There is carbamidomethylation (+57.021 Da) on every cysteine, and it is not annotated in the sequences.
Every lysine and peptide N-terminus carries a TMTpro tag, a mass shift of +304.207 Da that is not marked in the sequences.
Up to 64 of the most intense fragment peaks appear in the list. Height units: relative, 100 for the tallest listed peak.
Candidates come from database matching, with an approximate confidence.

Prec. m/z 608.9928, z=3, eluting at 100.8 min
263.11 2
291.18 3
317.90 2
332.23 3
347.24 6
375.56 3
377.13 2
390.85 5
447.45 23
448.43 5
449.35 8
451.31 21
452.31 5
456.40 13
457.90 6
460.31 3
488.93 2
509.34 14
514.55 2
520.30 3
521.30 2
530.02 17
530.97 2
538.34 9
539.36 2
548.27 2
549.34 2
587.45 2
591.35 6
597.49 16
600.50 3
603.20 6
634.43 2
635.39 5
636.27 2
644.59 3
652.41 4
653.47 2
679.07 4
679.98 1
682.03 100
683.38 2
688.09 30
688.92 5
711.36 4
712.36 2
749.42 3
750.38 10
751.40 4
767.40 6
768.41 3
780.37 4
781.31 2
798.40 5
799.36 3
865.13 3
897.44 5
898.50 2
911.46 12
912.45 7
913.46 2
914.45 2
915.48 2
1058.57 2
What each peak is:
  451.31 y1+ +K
  538.34 y2+ +S
  652.41 y3+ +N
  767.40 y4+ +D
  914.45 y5+ +F
  457.90 y5++
  548.27 b3+ +DGA
  711.36 b4+ +Y
  798.40 b5+ +S
  911.46 b6+ +L
  456.40 b6++
  1058.57 b7+ +F
  530.02 b7++
  688.09 b10++ +DNS
  749.42 y4-H2O+
  750.38 y4-NH3+
  897.44 y5-NH3+
  780.37 b5-H2O+
  447.45 b6-H2O++
  452.31 y1+ isotope
  539.36 y2+ isotope
  653.47 y3+ isotope
  712.36 b4+ isotope
  751.40 y4-NH3+ isotope
  768.41 y4+ isotope
  781.31 b5-H2O+ isotope
  799.36 b5+ isotope
  898.50 y5-NH3+ isotope
  912.45 b6+ isotope
Match: DGAYSLFDNSK
P(correct): 0.99
Chemical formula: C69[13C]14H127N15[15N]4O26
Calculated monoisotopic mass: 1823.9551 Da
Mass error: +0.8 ppm
Share of listed intensity explained: 48%
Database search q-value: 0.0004
Protein's organism: Homo sapiens

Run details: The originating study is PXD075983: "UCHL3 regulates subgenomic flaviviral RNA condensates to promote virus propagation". Sample origin: Homo sapiens. Experimental condition: strain: HEK293; material: streptavidin pulldown of cell lysate; extract: biotinylated proteins (BASU proximity labelling, streptavidin enrichment); mixed conditions: ZIKV sfRNA-BoxB or control RNA motif, Zika virus or mock infection. Digestion of the proteins employed trypsin. Instrument: Q Exactive HF; fragmentation: CID. Fragment masses are of low resolution, good to about 0.5 m/z.